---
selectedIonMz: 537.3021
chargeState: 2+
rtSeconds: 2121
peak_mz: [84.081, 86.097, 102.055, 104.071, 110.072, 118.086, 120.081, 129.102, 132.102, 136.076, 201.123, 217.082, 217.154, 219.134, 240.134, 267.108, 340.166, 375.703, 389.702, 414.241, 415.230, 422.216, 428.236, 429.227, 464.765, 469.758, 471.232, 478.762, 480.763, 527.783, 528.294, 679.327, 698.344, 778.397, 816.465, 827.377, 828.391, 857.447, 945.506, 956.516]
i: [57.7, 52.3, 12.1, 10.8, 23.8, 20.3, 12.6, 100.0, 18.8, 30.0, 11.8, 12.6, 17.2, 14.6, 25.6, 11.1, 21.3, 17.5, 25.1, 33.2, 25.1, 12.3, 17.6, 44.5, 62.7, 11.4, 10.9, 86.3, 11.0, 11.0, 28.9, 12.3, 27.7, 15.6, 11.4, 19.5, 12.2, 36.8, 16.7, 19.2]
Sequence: KENRESLVV, 0.99
Modifications: none | Formula: C45H80N14O16 | Intensity explained: 43% | Protein: DNA replication licensing factor MCM2 (MCM2, P49736) | Protein positions: 224-232 | Protein's organism: Homo sapiens | Stretches of unproven order: N3-R4, E5-L7
Peak labels:
K-NH3 immonium 84.081
L/I immonium 86.097
E immonium 102.055
y1+ 118.086
y2+ 217.154
b2-H2O+ 240.134
b7++ 429.227
b8-H2O++ 469.758
b8++ 478.762
b4+ 528.294
y7+ 816.465
b7+ 857.447
y8+ 945.506
b8+ 956.516

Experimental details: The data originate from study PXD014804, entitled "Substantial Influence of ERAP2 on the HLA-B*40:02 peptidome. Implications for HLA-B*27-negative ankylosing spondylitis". The sample was prepared from Homo sapiens. Sample details: strain: HMy2.C1R transfected with HLA-B*40:02; material: B lymphoblastoid cells; extract: HLA class I-bound peptides (W6/32 immunoaffinity, acid elution). The experiment did not involve protease digestion of the sample. Acquisition: HCD on Q Exactive.